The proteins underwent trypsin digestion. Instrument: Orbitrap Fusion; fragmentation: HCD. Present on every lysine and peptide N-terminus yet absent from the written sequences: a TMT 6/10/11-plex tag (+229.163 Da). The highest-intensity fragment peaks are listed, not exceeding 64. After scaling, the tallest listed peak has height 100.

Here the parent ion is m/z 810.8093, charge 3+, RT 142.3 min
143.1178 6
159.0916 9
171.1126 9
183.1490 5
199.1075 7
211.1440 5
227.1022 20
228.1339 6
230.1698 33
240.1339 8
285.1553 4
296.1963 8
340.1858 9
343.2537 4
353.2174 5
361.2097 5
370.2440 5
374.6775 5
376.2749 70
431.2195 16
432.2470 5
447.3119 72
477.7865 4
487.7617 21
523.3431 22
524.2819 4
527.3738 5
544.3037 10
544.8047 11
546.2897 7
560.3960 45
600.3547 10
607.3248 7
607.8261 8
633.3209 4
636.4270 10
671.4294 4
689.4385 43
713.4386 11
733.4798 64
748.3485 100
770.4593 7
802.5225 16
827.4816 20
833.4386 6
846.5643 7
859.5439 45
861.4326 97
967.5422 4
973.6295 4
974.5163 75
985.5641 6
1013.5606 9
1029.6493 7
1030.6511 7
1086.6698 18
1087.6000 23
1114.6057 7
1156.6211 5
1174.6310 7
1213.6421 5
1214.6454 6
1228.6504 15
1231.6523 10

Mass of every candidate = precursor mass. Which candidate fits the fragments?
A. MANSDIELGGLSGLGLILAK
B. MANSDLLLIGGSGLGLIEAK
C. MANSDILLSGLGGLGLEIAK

Final answer: C, MANSDILLSGLGGLGLEIAK. b and y ion matches: 9 for A, 14 for B and 18 for C.

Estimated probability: 99%
Annotation: 143.1178 is int. GL-CO; 171.1126 is int. GL; 228.1339 is int. GLG; 230.1698 is intact tag; 285.1553 is int. GLGG; 361.2097 is b1; 376.2749 is y1; 432.2470 is b2; 447.3119 is y2; 546.2897 is b3; 560.3960 is y3; 633.3209 is b4; 671.4294 is y4-H2O; 689.4385 is y4; 748.3485 is b5; 802.5225 is y5; 833.4386 is a6; 859.5439 is y6; 861.4326 is b6; 974.5163 is b7; 1029.6493 is y8; 1030.6511 is y8 13C; 1086.6698 is y9; 1087.6000 is b8; 1156.6211 is b9-H2O; 1174.6310 is b9; 1213.6421 is b10-H2O; 1214.6454 is b10-H2O 13C; 1231.6523 is b10